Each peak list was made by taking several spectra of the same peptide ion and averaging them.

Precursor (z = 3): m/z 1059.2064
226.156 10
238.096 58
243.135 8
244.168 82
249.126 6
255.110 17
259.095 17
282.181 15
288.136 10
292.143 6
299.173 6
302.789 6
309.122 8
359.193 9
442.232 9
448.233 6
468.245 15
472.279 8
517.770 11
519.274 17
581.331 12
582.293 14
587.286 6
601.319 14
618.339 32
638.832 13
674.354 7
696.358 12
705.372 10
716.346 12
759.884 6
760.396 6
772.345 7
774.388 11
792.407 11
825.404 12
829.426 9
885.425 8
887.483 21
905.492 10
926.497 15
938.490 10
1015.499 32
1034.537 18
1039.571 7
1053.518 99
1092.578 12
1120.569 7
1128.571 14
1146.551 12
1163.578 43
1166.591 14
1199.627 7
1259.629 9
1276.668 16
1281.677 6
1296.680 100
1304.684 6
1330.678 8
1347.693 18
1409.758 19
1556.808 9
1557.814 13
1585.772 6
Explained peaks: {"244.17": "y2 +PK", "359.19": "y3 +D", "472.28": "y4 +L", "601.32": "y5 +E", "716.35": "y6 +D", "829.43": "y7 +I", "1015.50": "y9 +GE", "1128.57": "y10 +I", "1199.63": "y11 +A", "1296.68": "y12 +P", "1409.76": "y13 +L", "1556.81": "y14 +F", "448.23": "b3 +[+100.0160]-HPL", "519.27": "b4 +A", "618.34": "b5 +V", "705.37": "b6 +S", "792.41": "b7 +S", "905.49": "b8 +L", "1034.54": "b9 +E", "517.77": "b9(2+)", "1163.58": "b10 +E", "582.29": "b10(2+)", "1276.67": "b11 +L", "638.83": "b11(2+)", "1347.69": "b12 +A", "674.35": "b12(2+)", "759.88": "b14(2+) +NG", "226.16": "y2-18", "696.36": "y13-18(2+)", "774.39": "b7-18", "887.48": "b8-18", "1053.52": "parent-17(3+)", "243.14": "int. LE", "249.13": "int. TF", "259.10": "int. EE", "282.18": "int. PLA", "299.17": "int. LAN", "468.25": "int. PAIGE", "581.33": "int. PAIGEI", "760.40": "b14(2+) 13C", "1557.81": "y14 13C"}
Possible sequences:
  [+100.0160]-HPLAVSSLEELANGTFLPAIGEIDELDPK (0.99)
Mods: succinylation on the N-terminus | Monoisotopic mass: 3174.5972 Da | Protein: 2-oxoglutarate dehydrogenase E1 component (sucA, P0AFG3) | Position in protein: 784-812

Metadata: Taxon: Escherichia coli. Ion dissociation was performed by HCD.